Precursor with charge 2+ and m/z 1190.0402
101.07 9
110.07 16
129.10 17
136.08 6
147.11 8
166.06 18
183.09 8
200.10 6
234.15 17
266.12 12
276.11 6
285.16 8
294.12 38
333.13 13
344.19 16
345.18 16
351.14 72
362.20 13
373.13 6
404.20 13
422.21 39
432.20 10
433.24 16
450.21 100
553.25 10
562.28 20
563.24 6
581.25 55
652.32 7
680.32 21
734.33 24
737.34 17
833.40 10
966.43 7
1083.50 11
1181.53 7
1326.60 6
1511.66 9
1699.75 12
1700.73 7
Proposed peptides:
#1 [+27.9949]-HQGVMVGMGQKDSYVGDEAQSK (0.90)
PTMs: formylation on the N-terminus
Molecular formula: C98H155N29O36S2
Error: +1.2 ppm
Matched intensity: 93%
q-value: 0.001
Measured neutral mass: 2378.066 Da
Interpreted peaks:
y1: 147.11
y2: 234.15
y3: 362.20
y4: 433.24
y5: 562.28
y7: 734.33
y8: 833.40
y10: 1083.50
y16: 1699.75
b1: 166.06
b2: 294.12
b3: 351.14
b4: 450.21
b5: 581.25
b6: 680.32
b7: 737.34
y1-H2O: 129.10
y3-H2O: 344.19
y3-NH3: 345.18
b2-H2O: 276.11
b3-H2O: 333.13
b4-H2O: 432.20
b5-H2O: 563.24
a2: 266.12
a4: 422.21
a5: 553.25
a6: 652.32
precursor-NH3++: 1181.53
int AQ: 200.10
int QGV: 285.16
int GDEA: 373.13
immonium Q: 101.07
immonium H: 110.07
immonium Y: 136.08

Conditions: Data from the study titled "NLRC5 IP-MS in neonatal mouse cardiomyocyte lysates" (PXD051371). Sample organism: Mus musculus. Proteins were proteolysed with trypsin. Instrument used: Q Exactive HF. Fragmentation used: HCD.